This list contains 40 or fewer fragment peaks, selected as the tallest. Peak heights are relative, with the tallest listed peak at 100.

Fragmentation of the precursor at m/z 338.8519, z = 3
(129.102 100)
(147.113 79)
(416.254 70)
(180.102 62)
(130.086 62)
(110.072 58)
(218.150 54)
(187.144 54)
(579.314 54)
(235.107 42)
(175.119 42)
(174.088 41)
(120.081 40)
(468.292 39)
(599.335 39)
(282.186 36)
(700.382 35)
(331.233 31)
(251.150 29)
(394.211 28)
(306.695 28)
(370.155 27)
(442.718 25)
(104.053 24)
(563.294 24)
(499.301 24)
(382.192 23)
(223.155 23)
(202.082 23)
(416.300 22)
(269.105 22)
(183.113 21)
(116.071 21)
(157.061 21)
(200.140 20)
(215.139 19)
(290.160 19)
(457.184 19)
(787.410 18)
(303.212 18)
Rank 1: INSTMHIAK
ID confidence: 99%
Modified residues: none
Chemical formula: C43H75N13O13S
Monoisotopic mass: 1013.5328 Da
Mass error: +1.1 ppm
Share of listed intensity explained: 47%
Protein: Uncharacterized protein (AXG93_1953s1440, A0A176VQJ9)
Neutral mass: 1013.534 Da
Stretches of unproven order: I1-N2
Identified fragments:
(129.102 100) <y1-H2O>
(147.113 79) <y1>
(416.254 70) <?>
(180.102 62) <?>
(130.086 62) <y1-NH3>
(110.072 58) <immonium H>
(218.150 54) <y2>
(187.144 54) <?>
(579.314 54) <?>
(235.107 42) <?>
(175.119 42) <?>
(174.088 41) <?>
(120.081 40) <?>
(468.292 39) <y4>
(599.335 39) <y5>
(282.186 36) <?>
(700.382 35) <y6>
(331.233 31) <y3>
(251.150 29) <?>
(394.211 28) <y7++>
(306.695 28) <?>
(370.155 27) <int(TMH)>
(442.718 25) <y8-NH3++>
(104.053 24) <immonium M>
(563.294 24) <?>
(499.301 24) <?>
(382.192 23) <int(MHI)>
(223.155 23) <?>
(202.082 23) <?>
(416.300 22) <?>
(269.105 22) <?>
(183.113 21) <?>
(116.071 21) <?>
(157.061 21) <?>
(200.140 20) <a2>
(215.139 19) <?>
(290.160 19) <?>
(457.184 19) <int(STMH)>
(787.410 18) <y7>
(303.212 18) <?>

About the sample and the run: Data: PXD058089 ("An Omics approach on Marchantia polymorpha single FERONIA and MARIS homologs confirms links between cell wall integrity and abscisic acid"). Organism: Marchantia polymorpha. Digestion protease: trypsin. Spectra from Q Exactive Plus, fragmentation method HCD.